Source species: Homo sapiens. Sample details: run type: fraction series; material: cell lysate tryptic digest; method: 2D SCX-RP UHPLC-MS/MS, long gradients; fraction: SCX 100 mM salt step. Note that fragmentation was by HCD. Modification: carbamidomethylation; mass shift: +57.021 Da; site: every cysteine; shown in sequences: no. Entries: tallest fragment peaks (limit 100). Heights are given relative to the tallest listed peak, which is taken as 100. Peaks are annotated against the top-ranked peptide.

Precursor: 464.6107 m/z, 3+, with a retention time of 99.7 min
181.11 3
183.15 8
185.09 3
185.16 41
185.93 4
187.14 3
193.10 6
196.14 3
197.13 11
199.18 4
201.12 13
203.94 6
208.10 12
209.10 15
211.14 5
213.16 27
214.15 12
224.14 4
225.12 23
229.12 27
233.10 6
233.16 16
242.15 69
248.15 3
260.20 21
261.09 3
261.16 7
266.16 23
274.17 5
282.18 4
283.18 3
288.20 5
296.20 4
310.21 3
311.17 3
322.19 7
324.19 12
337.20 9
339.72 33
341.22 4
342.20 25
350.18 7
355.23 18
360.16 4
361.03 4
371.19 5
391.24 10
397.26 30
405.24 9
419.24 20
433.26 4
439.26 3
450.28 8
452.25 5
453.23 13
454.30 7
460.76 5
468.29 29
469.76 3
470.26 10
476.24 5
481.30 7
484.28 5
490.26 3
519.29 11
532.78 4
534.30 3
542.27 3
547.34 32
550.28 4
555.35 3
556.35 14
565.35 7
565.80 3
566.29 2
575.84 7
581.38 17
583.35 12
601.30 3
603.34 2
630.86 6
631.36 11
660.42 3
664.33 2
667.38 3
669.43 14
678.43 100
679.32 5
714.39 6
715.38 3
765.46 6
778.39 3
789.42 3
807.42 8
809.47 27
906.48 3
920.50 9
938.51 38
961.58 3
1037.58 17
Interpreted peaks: 260.20: y2; 397.26: y3; 468.29: y4; 581.38: y5; 678.43: y6; 339.72: y6²⁺; 809.47: y7; 405.24: y7²⁺; 938.51: y8; 469.76: y8²⁺; 1037.58: y9; 519.29: y9²⁺; 575.84: y10²⁺; 242.15: b2; 355.23: b3; 454.30: b4; 714.39: b6; 630.86: b11²⁺; 450.28: y4-H2O; 920.50: y8-H2O; 460.76: y8-H2O²⁺; 631.36: y11-NH3²⁺; 224.14: b2-H2O; 225.12: b2-NH3; 214.15: a2; 181.11: internal AH-CO; 183.15: internal PL-CO; 185.16: internal IV-CO; 201.12: internal VE-CO; 209.10: internal AH; 211.14: internal PL; 213.16: internal IV; 229.12: internal VE; 233.10: internal EM-CO; 261.09: internal EM; 266.16: internal HK; 282.18: internal PLA; 322.19: internal LAH; 324.19: internal IVE-H2O; 337.20: internal AHK; 341.22: internal QIV; 342.20: internal IVE; 360.16: internal VEM; 419.24: internal PLAH; 470.26: internal QIVE; 547.34: internal PLAHK
Best hit: LQIVEMPLAHKL
Probability: 99%
Close rivals: n/a
Error: +6.9 ppm | Bonds covered: 10 of 11 | Source protein: Serpin H1 (SERPINH1, P50454) | Location: 253-264 | Organism: Homo sapiens | Order taken from the database: L1-Q2